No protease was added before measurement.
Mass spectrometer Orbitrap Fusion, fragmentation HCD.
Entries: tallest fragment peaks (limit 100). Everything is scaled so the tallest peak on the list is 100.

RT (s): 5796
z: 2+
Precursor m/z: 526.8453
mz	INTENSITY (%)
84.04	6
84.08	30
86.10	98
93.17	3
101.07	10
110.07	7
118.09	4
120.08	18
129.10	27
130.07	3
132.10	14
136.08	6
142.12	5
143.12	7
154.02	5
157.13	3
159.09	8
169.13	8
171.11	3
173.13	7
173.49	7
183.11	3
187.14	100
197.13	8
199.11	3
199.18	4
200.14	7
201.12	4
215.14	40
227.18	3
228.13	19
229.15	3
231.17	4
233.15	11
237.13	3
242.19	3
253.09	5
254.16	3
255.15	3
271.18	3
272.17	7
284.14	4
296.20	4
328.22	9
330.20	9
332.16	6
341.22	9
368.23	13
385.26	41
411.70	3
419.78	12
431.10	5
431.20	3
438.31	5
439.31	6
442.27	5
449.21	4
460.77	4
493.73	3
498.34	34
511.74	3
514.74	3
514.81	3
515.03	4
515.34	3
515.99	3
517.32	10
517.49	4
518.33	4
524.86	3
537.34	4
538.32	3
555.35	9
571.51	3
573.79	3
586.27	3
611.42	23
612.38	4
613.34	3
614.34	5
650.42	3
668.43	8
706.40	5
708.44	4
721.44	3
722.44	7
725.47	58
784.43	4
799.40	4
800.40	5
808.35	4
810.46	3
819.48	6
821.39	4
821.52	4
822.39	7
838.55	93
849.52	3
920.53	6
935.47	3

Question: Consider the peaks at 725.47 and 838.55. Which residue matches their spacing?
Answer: The observed gap, 113.08, agrees with the residue mass of leucine or isoleucine (L/I), 113.08.

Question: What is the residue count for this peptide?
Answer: 9 residues.

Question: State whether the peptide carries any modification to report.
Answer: No reportable modification.

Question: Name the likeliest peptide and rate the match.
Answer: TILNLLPRL (99%)

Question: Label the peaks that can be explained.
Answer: 132.10 is y1+ +L | 385.26 is y3+ +PR | 498.34 is y4+ +L | 611.42 is y5+ +L | 725.47 is y6+ +N | 838.55 is y7+ +L | 419.78 is y7++ | 215.14 is b2+ +TI | 328.22 is b3+ +L | 442.27 is b4+ +N | 555.35 is b5+ +L | 668.43 is b6+ +L | 271.18 is y2-NH3+ | 368.23 is y3-NH3+ | 708.44 is y6-NH3+ | 821.52 is y7-NH3+ | 197.13 is b2-H2O+ | 537.34 is b5-H2O+ | 538.32 is b5-NH3+ | 650.42 is b6-H2O+ | 187.14 is a2+ | 518.33 is prec-NH3++ | 199.18 is internal IL-CO | 200.14 is internal LN-CO | 227.18 is internal IL | 228.13 is internal LN | 254.16 is internal PR | 341.22 is internal ILN | 86.10 is imm(L/I)
Looks chimeric with: KLPVPWPTL (2+, m/z 525.82): 233.15 is y2+ | 242.19 is b2+ | 330.20 is y3+ | 438.31 is b4+ | 613.34 is y5+ | 721.44 is b6+